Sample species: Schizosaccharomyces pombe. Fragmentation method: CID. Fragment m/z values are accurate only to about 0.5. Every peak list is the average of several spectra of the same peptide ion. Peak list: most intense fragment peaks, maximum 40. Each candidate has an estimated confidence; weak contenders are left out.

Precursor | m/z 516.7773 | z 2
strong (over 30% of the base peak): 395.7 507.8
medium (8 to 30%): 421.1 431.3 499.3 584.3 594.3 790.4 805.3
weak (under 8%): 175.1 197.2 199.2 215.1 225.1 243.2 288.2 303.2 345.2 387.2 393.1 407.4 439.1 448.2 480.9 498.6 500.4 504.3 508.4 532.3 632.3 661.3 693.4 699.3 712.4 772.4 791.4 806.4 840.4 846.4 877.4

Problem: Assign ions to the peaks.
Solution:
  175.1 y1+
  303.2 y2+
  431.3 y3+
  594.3 y4+
  790.4 y6+
  395.7 y6++
  243.2 b2+
  225.1 b2-H2O+
  584.3 b5-H2O+
  712.4 b6-H2O+
  840.4 b7-H2O+
  215.1 a2+
  507.8 prec-H2O++
  791.4 y6+ isotope

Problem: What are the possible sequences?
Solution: ELPVYQQR
Reliability: secure, 99%

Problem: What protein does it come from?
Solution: Probable pre-mRNA-splicing factor ATP-dependent RNA helicase prp43 (prp43, O42945), residues 74 to 81.